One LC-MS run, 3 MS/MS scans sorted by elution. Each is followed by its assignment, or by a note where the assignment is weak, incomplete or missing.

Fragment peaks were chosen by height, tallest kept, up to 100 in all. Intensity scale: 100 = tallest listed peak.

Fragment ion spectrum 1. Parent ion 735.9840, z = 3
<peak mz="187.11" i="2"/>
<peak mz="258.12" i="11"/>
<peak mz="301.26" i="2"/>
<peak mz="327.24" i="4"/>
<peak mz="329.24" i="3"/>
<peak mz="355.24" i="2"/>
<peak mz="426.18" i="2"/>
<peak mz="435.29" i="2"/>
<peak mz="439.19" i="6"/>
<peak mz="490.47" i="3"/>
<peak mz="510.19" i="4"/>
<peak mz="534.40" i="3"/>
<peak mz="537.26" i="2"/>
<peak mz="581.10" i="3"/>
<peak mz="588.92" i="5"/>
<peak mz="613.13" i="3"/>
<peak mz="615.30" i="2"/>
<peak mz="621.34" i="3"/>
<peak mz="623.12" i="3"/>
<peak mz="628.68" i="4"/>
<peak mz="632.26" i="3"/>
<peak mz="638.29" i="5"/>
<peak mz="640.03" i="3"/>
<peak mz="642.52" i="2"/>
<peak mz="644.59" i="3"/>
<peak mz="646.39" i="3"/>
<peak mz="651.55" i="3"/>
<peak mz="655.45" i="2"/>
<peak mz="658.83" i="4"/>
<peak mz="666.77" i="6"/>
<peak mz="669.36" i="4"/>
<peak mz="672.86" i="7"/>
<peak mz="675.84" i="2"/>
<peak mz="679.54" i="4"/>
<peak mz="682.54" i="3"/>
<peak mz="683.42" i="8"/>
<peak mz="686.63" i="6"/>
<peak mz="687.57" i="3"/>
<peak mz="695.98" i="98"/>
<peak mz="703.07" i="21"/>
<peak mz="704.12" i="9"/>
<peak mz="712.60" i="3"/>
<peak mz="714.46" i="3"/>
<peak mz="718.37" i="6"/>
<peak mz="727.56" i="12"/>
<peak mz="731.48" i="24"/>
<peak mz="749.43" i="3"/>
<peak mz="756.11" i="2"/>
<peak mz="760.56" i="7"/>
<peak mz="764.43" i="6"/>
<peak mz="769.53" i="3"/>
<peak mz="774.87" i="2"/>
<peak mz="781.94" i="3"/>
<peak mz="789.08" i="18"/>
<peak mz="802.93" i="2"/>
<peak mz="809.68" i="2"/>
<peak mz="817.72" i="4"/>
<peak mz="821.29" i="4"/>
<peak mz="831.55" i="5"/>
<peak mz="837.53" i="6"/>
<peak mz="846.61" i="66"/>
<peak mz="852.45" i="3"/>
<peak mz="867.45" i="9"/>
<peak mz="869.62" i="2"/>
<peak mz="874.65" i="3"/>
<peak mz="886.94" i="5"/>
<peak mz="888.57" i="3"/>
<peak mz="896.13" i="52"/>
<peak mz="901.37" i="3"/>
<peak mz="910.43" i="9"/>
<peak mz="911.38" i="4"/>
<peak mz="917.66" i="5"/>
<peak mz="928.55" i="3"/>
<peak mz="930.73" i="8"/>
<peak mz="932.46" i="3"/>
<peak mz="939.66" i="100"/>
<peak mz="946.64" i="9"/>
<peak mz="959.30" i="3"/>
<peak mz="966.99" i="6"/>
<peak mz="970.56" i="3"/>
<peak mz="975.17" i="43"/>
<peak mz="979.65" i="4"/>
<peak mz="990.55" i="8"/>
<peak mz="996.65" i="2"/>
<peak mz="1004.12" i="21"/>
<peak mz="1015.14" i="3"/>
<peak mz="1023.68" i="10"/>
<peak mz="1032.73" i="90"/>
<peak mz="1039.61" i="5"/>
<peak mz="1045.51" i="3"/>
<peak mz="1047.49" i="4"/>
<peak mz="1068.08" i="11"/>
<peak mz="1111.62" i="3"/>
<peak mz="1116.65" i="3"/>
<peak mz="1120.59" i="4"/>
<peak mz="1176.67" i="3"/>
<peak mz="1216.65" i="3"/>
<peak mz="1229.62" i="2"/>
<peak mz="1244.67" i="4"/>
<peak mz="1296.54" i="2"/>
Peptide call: AADASVDDEREPETETERE[Carbamidomethyl] (very low, 25%); alternatively AADASVDDEREPETE[Carbamidomethyl]TERE (very low, 20%); alternatively AADASVDDEREPE[Carbamidomethyl]TETERE (very low, 15%); alternatively AADASVDDEREPETETE[Carbamidomethyl]RE (very low, 10%)
Measured neutral mass: 2204.930 Da
Annotation for the first candidate:
187.11 → y_1-H2O
258.12 → b_3
329.24 → b_4
731.48 → y_11^2
789.08 → y_12^2
821.29 → y_6
846.61 → y_13^2
896.13 → y_14^2
939.66 → y_15^2
975.17 → y_16^2
1023.68 → y_17-H2O^2
1032.73 → y_17^2
1047.49 → y_8
1068.08 → y_18^2

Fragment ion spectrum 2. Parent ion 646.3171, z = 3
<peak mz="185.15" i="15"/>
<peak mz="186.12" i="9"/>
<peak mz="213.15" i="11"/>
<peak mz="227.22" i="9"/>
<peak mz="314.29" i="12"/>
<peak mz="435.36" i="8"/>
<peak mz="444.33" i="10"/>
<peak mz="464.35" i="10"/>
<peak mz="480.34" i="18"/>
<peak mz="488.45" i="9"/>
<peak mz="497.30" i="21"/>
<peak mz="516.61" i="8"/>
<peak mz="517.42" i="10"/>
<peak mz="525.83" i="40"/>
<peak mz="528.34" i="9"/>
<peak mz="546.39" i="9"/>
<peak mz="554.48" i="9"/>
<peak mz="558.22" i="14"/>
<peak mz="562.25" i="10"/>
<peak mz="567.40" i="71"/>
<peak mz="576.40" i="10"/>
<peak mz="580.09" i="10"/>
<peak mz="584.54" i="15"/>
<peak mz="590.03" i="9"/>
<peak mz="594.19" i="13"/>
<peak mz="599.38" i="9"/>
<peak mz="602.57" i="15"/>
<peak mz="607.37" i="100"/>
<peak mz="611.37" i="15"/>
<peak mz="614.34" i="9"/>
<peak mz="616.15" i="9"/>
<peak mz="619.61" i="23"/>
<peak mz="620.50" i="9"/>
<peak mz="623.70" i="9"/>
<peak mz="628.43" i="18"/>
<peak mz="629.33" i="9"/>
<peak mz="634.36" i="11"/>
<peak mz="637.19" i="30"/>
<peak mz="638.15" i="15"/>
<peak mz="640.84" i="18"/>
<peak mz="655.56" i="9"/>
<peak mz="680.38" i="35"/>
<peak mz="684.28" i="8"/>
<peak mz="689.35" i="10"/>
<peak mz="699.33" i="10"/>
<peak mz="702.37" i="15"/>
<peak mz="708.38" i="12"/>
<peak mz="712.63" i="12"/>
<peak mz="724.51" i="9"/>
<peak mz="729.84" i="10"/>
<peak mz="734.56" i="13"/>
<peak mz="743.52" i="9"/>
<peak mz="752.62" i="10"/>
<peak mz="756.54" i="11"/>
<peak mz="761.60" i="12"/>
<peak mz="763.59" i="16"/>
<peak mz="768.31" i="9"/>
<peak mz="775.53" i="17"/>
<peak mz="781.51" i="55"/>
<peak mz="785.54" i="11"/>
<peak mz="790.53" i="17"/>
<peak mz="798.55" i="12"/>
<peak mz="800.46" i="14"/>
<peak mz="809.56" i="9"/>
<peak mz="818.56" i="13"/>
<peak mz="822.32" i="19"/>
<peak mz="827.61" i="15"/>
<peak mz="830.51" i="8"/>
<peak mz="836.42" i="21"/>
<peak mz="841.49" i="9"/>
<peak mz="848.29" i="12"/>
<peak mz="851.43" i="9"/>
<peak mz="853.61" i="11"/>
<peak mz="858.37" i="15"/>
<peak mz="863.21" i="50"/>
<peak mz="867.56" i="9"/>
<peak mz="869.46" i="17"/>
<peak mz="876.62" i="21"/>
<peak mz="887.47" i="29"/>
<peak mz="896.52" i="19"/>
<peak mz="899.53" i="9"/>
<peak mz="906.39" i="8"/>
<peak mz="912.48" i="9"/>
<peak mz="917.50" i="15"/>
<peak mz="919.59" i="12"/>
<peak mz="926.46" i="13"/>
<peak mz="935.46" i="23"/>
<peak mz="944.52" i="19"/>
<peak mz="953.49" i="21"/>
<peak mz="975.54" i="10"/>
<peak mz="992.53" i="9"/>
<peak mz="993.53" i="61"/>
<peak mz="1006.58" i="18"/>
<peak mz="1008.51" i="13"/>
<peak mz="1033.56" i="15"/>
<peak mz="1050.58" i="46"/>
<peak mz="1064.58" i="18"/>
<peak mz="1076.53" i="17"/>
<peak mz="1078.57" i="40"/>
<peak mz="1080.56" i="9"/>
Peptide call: GQGVKNDTSPD[Carbamidomethyl]TISYAAR (moderate, 75%)
Measured neutral mass: 1935.929 Da
Annotation:
444.33 → b_9^2
480.34 → y_4
525.83 → y_9^2
567.40 → y_5
680.38 → y_6
699.33 → b_7
734.56 → y_13^2
781.51 → y_7
798.55 → y_14^2
800.46 → b_8
876.62 → y_16^2
887.47 → b_9
953.49 → y_8
1050.58 → y_9

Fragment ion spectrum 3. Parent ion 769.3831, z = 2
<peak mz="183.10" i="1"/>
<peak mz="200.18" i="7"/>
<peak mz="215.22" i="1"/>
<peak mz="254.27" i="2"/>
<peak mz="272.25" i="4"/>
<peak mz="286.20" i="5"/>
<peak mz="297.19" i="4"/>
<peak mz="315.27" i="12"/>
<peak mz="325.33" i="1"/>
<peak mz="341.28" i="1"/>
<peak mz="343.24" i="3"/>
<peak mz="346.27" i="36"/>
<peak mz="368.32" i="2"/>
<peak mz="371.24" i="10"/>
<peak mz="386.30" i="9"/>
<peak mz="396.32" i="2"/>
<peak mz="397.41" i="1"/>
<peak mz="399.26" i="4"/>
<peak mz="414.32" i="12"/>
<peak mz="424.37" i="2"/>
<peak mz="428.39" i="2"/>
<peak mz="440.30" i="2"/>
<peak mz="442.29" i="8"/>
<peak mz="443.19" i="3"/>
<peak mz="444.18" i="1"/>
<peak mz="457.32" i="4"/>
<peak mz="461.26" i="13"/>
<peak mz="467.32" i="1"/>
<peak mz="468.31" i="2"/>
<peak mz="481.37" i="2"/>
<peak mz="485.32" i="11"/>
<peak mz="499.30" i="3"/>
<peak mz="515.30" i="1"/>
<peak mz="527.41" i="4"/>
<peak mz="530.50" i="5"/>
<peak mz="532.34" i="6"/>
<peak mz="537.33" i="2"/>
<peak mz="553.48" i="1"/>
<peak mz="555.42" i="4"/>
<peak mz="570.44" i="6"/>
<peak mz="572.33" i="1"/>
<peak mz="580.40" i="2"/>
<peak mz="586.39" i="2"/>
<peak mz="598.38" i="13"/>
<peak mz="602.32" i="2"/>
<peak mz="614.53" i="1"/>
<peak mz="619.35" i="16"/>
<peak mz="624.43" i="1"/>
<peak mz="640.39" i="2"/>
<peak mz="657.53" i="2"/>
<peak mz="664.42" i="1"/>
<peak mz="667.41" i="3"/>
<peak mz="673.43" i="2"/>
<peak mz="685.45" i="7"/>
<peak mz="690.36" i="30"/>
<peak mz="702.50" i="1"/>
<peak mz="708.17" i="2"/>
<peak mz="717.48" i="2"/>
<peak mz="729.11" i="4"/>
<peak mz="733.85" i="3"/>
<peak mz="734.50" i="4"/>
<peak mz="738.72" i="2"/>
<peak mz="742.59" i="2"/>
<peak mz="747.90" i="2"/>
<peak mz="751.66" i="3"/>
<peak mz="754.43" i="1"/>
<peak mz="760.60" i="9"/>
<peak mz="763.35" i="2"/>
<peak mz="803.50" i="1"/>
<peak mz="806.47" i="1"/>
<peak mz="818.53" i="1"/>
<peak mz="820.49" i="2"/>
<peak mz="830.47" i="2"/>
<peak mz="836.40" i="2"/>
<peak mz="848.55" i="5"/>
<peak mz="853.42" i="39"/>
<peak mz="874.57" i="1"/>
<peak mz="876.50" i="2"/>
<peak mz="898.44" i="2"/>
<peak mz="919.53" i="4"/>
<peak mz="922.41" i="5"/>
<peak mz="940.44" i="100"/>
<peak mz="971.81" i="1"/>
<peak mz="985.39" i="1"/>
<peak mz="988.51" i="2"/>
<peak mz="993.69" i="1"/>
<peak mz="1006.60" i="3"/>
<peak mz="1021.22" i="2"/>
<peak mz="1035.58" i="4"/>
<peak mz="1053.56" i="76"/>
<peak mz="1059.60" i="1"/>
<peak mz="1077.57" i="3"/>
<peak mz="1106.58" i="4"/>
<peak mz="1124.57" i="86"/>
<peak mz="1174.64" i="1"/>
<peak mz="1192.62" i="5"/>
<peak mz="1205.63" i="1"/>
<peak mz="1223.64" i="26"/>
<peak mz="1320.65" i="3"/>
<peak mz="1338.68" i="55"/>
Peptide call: AKDVALSYASAN[Deamidated]GGGR (very high, 99%)
Modifications: deamidation on N12
Chemical formula: C64H104N20O24
Precursor error: -1.0 ppm
Matched intensity: 83%
Measured neutral mass: 1536.752 Da
Annotation:
200.18 → b_2
272.25 → y_3-NH3
297.19 → b_3-H2O
315.27 → b_3
346.27 → y_4
386.30 → a_4
396.32 → b_4-H2O
414.32 → b_4
457.32 → a_5
461.26 → y_5
468.31 → b_5-NH3
485.32 → b_5
527.41 → y_11^2
532.34 → y_6
570.44 → a_6
580.40 → b_6-H2O
598.38 → b_6
619.35 → y_7
667.41 → b_7-H2O
685.45 → b_7
690.36 → y_8
733.85 → y_15^2
760.60 → p-H2O^2
820.49 → a_8
830.47 → b_8-H2O
836.40 → y_9-NH3
848.55 → b_8
853.42 → y_9
919.53 → b_9
922.41 → y_10-H2O
940.44 → y_10
1006.60 → b_10
1035.58 → y_11-H2O
1053.56 → y_11
1077.57 → b_11
1106.58 → y_12-H2O
1124.57 → y_12
1192.62 → b_12
1223.64 → y_13
1320.65 → y_14-H2O
1338.68 → y_14

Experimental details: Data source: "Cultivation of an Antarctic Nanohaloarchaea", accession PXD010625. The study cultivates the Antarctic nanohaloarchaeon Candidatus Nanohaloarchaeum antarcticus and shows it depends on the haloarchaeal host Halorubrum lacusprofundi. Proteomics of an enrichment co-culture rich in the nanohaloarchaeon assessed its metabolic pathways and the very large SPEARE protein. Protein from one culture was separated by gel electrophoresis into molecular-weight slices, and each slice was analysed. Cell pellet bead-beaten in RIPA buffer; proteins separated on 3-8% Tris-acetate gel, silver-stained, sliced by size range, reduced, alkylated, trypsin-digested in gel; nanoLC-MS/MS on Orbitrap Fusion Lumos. Conditions of this sample: run type: fraction series; organism: Candidatus Nanohaloarchaeum antarcticus with Halorubrum lacusprofundi (enrichment co-culture); material: cells (whole cell protein extract); extract: SDS-PAGE gel slice, in-gel trypsin digest; fraction: gel slice below 52 kDa. Proteins were subjected to digestion with trypsin. Acquisition was done on Orbitrap Fusion Lumos. Fragments were measured at unit resolution, so match them within 0.5 m/z.